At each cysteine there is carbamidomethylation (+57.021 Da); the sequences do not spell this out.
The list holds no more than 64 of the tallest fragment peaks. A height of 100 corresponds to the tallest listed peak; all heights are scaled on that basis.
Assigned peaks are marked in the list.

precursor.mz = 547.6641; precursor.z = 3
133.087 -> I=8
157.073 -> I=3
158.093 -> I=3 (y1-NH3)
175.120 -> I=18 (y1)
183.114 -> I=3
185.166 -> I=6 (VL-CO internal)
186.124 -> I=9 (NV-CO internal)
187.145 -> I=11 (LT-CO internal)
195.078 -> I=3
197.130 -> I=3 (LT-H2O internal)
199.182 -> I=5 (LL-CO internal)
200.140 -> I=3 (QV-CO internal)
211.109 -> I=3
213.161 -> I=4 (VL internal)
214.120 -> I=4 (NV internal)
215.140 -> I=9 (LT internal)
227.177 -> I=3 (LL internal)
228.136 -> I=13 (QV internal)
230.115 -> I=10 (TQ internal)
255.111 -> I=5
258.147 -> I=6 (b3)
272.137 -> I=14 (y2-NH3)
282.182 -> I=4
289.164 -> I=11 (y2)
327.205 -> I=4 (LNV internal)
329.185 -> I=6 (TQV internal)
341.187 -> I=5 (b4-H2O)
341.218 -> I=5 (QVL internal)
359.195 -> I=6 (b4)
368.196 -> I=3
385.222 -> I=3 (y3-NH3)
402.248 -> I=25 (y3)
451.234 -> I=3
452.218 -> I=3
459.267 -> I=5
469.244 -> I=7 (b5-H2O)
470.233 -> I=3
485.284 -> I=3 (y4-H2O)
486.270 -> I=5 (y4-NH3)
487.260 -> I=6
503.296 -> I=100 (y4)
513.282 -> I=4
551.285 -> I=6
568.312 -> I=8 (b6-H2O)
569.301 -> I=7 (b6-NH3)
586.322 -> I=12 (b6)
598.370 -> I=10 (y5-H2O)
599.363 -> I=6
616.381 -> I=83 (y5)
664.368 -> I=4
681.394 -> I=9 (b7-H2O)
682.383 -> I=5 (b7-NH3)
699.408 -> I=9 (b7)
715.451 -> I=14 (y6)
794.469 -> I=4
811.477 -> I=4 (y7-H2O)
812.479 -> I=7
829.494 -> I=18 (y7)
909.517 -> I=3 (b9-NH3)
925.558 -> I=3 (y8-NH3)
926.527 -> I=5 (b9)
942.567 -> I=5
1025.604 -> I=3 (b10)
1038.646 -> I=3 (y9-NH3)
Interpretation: SGLTQVLLNVLTLNR, 99%
Mods: none
Protein: Glutathione hydrolase 7 (GGT7, Q9UJ14)
Protein positions: 571-585

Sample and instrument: The sample was prepared from Homo sapiens. These are HCD spectra.